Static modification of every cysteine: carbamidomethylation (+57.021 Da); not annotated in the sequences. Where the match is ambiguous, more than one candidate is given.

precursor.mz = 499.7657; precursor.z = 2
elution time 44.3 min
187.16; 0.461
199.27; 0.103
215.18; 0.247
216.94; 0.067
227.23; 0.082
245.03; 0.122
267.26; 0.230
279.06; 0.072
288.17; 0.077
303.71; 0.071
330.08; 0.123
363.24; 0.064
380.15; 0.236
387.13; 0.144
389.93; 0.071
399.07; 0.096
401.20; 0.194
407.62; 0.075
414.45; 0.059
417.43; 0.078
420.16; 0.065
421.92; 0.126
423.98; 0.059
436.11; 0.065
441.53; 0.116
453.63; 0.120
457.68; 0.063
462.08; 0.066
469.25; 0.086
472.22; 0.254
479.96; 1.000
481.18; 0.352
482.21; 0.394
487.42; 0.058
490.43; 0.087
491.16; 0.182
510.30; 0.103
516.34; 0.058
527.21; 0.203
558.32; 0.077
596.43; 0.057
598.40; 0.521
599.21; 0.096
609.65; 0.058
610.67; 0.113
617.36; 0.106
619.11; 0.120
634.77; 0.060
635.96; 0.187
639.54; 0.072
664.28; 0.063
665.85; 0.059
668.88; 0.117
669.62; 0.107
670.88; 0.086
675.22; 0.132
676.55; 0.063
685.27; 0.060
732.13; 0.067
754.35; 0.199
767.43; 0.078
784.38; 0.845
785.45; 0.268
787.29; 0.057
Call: DVDAAFLNK(+6) - 0.99
PTMs: a heavy SILAC label on K9 | Monoisotopic mass: 997.5176 Da | Error: -0.7 ppm | Explained intensity: 42% | Cleavages seen: 6 of 8 | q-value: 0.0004 | Taxon: Mus musculus | Measured neutral mass: 997.517 Da
Peak labels:
187.16; 0.461 "a2"
199.27; 0.103 "n/a"
215.18; 0.247 "b2"
216.94; 0.067 "n/a"
227.23; 0.082 "n/a"
245.03; 0.122 "n/a"
267.26; 0.230 "y2"
279.06; 0.072 "n/a"
288.17; 0.077 "n/a"
303.71; 0.071 "n/a"
330.08; 0.123 "b3"
363.24; 0.064 "y3-NH3"
380.15; 0.236 "y3"
387.13; 0.144 "n/a"
389.93; 0.071 "n/a"
399.07; 0.096 "n/a"
401.20; 0.194 "b4"
407.62; 0.075 "n/a"
414.45; 0.059 "n/a"
417.43; 0.078 "n/a"
420.16; 0.065 "n/a"
421.92; 0.126 "n/a"
423.98; 0.059 "n/a"
436.11; 0.065 "n/a"
441.53; 0.116 "n/a"
453.63; 0.120 "n/a"
457.68; 0.063 "n/a"
462.08; 0.066 "n/a"
469.25; 0.086 "n/a"
472.22; 0.254 "b5"
479.96; 1.000 "n/a"
481.18; 0.352 "n/a"
482.21; 0.394 "n/a"
487.42; 0.058 "n/a"
490.43; 0.087 "n/a"
491.16; 0.182 "n/a"
510.30; 0.103 "y4-NH3"
516.34; 0.058 "n/a"
527.21; 0.203 "y4"
558.32; 0.077 "n/a"
596.43; 0.057 "n/a"
598.40; 0.521 "y5"
599.21; 0.096 "y5 13C"
609.65; 0.058 "n/a"
610.67; 0.113 "n/a"
617.36; 0.106 "n/a"
619.11; 0.120 "b6"
634.77; 0.060 "n/a"
635.96; 0.187 "n/a"
639.54; 0.072 "n/a"
664.28; 0.063 "n/a"
665.85; 0.059 "n/a"
668.88; 0.117 "n/a"
669.62; 0.107 "y6"
670.88; 0.086 "n/a"
675.22; 0.132 "n/a"
676.55; 0.063 "n/a"
685.27; 0.060 "n/a"
732.13; 0.067 "n/a"
754.35; 0.199 "n/a"
767.43; 0.078 "y7-NH3"
784.38; 0.845 "y7"
785.45; 0.268 "y7 13C"
787.29; 0.057 "n/a"

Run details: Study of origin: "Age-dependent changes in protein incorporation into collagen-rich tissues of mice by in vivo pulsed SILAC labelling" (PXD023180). In terms of species, the sample is from Mus musculus. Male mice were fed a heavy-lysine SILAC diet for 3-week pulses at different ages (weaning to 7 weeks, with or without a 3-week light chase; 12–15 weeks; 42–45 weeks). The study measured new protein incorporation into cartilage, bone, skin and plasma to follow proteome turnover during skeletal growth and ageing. Conditions of this sample: treatment: pulsed SILAC heavy lysine diet. Protein cleavage by trypsin. Fragmented by CID. Fragment masses are of low resolution, good to about 0.5 m/z.